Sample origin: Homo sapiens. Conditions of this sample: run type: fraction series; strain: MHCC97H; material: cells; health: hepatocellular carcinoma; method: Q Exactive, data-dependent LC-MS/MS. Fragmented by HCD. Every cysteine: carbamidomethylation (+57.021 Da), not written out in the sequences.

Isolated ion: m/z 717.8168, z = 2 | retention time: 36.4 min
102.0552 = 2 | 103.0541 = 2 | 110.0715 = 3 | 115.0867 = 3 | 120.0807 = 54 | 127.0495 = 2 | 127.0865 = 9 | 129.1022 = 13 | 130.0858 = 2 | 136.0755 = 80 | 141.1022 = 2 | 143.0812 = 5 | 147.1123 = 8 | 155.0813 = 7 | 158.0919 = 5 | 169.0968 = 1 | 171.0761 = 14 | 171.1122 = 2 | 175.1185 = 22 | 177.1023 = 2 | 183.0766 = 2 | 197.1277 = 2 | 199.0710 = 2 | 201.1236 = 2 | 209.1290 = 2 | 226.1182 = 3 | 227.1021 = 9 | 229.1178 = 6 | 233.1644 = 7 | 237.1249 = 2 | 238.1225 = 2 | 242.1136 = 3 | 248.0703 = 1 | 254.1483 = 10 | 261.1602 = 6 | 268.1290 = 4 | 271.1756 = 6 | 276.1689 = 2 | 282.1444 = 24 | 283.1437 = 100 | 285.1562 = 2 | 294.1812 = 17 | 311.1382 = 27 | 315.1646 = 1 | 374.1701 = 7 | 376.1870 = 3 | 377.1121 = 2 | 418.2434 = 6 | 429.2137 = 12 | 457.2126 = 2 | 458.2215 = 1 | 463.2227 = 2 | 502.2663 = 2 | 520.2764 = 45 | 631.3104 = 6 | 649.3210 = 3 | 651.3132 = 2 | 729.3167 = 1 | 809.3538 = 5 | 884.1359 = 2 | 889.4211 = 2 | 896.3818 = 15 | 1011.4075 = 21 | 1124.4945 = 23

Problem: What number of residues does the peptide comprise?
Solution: It contains 11 residues.

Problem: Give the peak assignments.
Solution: 102.0552 imm. E; 120.0807 imm. F; 129.1022 y1-H2O+; 130.0858 y1-NH3+; 136.0755 imm. Y; 147.1123 y1+; 201.1236 LD-CO internal; 227.1021 EP internal; 229.1178 LD internal; 233.1644 FL-CO internal; 248.0703 SC internal; 261.1602 FL internal; 276.1689 y2-H2O+; 283.1437 a2+; 294.1812 y2+; 311.1382 b2+; 374.1701 PEF internal; 376.1870 FLD internal; 377.1121 SCE internal; 502.2663 y4-H2O+; 520.2764 y4+; 631.3104 y5-H2O+; 649.3210 y5+; 809.3538 y6+; 896.3818 y7+; 1011.4075 y8+; 1124.4945 y9+

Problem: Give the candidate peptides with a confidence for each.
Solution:
- YFLDSCEPEFK, secure

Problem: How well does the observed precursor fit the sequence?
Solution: Computed m/z 717.8159, giving +1.2 ppm error.

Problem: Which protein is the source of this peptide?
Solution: AP-1 complex subunit gamma-1 (AP1G1, O43747), residues 387 to 397.

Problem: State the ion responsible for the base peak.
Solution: For m/z 283.1437, the assignment is a2+: the first 2 residues (YF), charge 1+, minus CO.

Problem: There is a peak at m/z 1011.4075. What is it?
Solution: That peak, m/z 1011.4075, is y8+: the last 8 residues (DSCEPEFK), charge 1+.